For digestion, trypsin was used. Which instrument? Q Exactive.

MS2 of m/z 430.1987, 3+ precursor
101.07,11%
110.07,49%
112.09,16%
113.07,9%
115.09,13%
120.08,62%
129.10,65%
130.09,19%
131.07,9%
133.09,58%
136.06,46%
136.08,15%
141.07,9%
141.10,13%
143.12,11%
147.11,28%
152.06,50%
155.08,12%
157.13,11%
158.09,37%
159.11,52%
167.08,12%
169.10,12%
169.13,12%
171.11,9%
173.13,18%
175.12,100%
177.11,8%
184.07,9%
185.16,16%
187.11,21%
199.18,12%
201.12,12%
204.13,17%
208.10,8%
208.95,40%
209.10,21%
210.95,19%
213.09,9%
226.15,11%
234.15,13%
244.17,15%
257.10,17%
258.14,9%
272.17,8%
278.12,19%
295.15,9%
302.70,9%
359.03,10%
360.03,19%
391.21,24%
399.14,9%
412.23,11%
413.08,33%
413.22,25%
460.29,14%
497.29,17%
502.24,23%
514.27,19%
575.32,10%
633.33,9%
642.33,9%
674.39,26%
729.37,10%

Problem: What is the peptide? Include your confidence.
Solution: HAS[+79.9663]IASGATTHR, probability 0.95

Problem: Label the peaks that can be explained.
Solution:
175.12,y1
110.07,H immonium
158.09,y1-NH3
391.21,b4-H3PO4
209.10,b2
514.27,y4
278.12,b3-H3PO4
112.09,R-NH3 immonium
729.37,y7
642.33,y6
295.15,y2-NH3

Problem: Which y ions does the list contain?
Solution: y1, y4, y6 and y7.

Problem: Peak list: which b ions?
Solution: b2.